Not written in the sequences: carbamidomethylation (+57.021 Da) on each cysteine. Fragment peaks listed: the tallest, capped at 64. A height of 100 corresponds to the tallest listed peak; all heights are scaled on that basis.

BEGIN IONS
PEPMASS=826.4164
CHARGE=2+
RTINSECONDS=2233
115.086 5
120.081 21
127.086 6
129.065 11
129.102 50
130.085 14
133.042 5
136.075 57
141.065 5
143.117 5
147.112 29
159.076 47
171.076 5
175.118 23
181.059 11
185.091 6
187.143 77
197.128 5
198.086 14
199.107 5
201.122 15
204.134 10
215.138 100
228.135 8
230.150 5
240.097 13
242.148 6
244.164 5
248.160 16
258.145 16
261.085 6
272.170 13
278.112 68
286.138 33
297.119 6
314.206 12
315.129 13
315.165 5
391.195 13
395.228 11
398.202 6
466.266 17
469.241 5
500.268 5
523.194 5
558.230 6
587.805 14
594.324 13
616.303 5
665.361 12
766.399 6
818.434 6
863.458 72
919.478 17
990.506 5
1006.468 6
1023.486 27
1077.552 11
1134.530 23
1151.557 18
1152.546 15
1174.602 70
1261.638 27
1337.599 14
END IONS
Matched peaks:
175.118	y1 +R
272.170	y2 +P
818.434	y8
919.478	y9 +T
1077.552	y11 +SA
1174.602	y12 +P
587.805	y12++
1261.638	y13 +S
278.112	b2 +YN
391.195	b3 +I
261.085	b2-NH3
315.165	NIS internal
136.075	immonium Y
Interpretation: YNISPSATSSATSIPR (0.99)
PTMs: none
Intensity explained: 28%
Protein: Nuclear pore complex protein Nup155 (PHATRDRAFT_35311, B7FY57)
Observed mass: 1650.818 Da

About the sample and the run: Species of origin: Phaeodactylum tricornutum. The sample: material: cells. Cleavage enzyme: trypsin. Instrument of acquisition: Q Exactive Plus.